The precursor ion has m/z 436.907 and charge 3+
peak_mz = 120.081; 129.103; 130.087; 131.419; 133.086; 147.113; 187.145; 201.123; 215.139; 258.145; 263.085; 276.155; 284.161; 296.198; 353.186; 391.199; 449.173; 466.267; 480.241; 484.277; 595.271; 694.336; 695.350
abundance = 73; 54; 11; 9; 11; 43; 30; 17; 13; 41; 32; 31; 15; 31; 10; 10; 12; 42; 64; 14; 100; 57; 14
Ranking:
1. VTISTIVDGFEK	confident
Mods: none
Chemical formula: C59H97N13O20
Calculated mass: 1307.6973 Da
Explained intensity: 79%
Bond coverage: 6 of 11
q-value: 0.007
Neutral mass: 1307.699 Da
Ion assignments: 595.271 (y5), 120.081 (F immonium), 480.241 (y4), 694.336 (y6), 129.103 (y1-18), 147.113 (y1), 258.145 (y2-18), 296.198 (b3-18), 276.155 (y2), 187.145 (internal-TI-28), 201.123 (b2), 484.277 (b5-18), 215.139 (internal-TI), 130.087 (y1-17)

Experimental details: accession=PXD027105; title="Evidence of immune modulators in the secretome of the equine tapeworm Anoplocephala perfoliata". The digestion used trypsin. Acquired on Q Exactive HF.